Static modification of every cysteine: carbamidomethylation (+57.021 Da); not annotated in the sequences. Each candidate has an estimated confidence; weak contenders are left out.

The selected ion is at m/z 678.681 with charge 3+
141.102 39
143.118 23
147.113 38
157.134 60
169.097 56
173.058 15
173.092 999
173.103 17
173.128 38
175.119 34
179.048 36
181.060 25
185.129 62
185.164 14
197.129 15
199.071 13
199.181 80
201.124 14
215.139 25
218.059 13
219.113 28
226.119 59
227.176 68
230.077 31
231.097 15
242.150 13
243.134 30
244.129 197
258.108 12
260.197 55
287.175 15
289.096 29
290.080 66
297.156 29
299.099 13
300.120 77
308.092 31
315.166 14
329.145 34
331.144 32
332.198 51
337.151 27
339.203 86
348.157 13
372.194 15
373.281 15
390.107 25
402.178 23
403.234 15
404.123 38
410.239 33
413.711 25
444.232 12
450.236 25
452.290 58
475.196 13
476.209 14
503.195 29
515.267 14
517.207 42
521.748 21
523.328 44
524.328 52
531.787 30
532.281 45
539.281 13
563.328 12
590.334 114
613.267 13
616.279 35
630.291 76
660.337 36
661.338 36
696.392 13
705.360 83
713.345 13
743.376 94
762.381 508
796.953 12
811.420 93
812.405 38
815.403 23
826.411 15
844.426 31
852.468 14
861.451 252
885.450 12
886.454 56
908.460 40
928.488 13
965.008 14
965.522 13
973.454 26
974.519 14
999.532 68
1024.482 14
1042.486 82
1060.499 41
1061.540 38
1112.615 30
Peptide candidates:
1) LLDCQITESLVGDGCILK, 99%
Formula: C86H148N22O30S2; Monoisotopic mass: 2033.0173 Da; Share of listed intensity explained: 34%; Order not shown by the fragments: D3-Q5, E8-S9, G14-C15
Annotated peaks:
147.113: y1+ +K
260.197: y2+ +L
373.281: y3+ +I
590.334: y5+ +GC
705.360: y6+ +D
762.381: y7+ +G
861.451: y8+ +V
227.176: b2+ +LL
630.291: b5+ +DCQ
743.376: b6+ +I
844.426: b7+ +T
1060.499: b9+ +ES
613.267: b5-NH3+
826.411: b7-H2O+
1042.486: b9-H2O+
199.181: a2+
230.077: GDG internal
329.145: VGDG internal
331.144: GCI internal
390.107: GDGC internal
402.178: CQI internal
404.123: DCQ internal
517.207: LDCQ internal

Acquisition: The material is from Phormidium sp. OSCR. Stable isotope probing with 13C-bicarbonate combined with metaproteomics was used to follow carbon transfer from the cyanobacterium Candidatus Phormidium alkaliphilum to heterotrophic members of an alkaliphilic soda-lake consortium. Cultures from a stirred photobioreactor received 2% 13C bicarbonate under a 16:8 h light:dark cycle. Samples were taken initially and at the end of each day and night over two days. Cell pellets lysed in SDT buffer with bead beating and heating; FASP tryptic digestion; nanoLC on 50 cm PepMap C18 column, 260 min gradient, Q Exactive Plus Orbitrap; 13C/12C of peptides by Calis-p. Experimental condition: material: cell pellet; treatment: 13C-bicarbonate (2% 13C); setting: stirred photobioreactor, 16:8 h light:dark. Proteolytic enzyme: trypsin. The peptide ions were fragmented by HCD.